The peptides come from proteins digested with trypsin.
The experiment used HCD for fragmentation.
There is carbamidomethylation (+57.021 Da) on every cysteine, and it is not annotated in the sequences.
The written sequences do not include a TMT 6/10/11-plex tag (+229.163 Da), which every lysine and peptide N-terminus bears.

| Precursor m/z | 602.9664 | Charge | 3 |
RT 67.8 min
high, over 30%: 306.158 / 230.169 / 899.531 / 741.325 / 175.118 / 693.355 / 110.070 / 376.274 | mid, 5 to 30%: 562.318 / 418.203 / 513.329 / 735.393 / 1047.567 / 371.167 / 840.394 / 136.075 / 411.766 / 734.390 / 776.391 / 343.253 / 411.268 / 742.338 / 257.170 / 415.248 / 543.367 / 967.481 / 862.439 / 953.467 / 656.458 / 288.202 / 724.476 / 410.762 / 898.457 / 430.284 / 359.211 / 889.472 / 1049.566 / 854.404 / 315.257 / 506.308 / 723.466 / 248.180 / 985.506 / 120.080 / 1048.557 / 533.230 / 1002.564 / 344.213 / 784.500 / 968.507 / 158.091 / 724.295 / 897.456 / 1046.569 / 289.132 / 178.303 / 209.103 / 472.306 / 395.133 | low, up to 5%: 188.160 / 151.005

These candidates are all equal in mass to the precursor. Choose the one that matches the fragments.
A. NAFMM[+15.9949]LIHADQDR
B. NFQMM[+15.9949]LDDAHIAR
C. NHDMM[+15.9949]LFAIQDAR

Option A. A count of matched b and y ions gives 13 for A, 2 for B and 2 for C.

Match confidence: 0.98
What each peak is:
mz,ion
230.169,whole tag
741.325,y6
175.118,y1
693.355,b4
110.070,immonium H
562.318,b3
418.203,y3
371.167,y6^2
840.394,b5
776.391,b5-CH4SO
415.248,b2
967.481,y8
953.467,b6
889.472,b6-CH4SO
1049.566,b7-H2O+i
854.404,y7
120.080,immonium F
1048.557,b7-H2O
533.230,y4
1002.564,b7-CH4SO
344.213,b1
158.091,y1-NH3
724.295,y6-NH3